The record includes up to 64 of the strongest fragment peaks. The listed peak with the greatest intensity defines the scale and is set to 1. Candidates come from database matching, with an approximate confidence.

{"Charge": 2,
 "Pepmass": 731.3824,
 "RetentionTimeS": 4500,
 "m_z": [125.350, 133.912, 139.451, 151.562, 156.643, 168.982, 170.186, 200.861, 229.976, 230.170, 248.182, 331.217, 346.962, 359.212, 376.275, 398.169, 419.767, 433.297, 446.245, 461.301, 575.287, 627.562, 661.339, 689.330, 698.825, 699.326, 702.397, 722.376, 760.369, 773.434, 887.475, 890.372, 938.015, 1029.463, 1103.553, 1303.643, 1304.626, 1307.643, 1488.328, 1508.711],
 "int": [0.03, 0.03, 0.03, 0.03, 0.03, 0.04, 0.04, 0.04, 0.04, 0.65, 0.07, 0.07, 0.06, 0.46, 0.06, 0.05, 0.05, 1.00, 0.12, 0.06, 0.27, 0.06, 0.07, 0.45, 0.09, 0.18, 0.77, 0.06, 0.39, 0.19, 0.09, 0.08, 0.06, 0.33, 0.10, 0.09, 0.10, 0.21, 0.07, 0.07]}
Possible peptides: {"[+229.1629]-ESENAPGDGK[+229.1629]": "very strong"}
Modified residues: a TMT 6/10/11-plex tag on the N-terminus and a TMT 6/10/11-plex tag on K10
Formula: C55[13C]8H102N14[15N]2O23
Calculated monoisotopic mass: 1460.7513 Da
Source protein: E3 ubiquitin-protein ligase RBBP6 (RBBP6, Q7Z6E9)
Residues: 920-929
Peak labels:
230.170  intact tag
331.217  a1
359.212  b1
376.275  y1
433.297  y2
446.245  b2
575.287  b3
661.339  a4
689.330  b4
702.397  y5
722.376  precursor-H2O 2+
760.369  b5
773.434  y6
887.475  y7
1029.463  b8
1103.553  y9

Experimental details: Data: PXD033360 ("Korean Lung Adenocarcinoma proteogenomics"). The sample was taken from Homo sapiens. Experimental condition: material: lung tissue; clinical group: never-smoker lung adenocarcinoma without EGFR or ALK alteration; extract: tryptic peptides, high-pH reversed-phase fraction, global proteome; fraction: 5. The proteins had been digested by trypsin. Instrument = Q Exactive; fragmentation = HCD.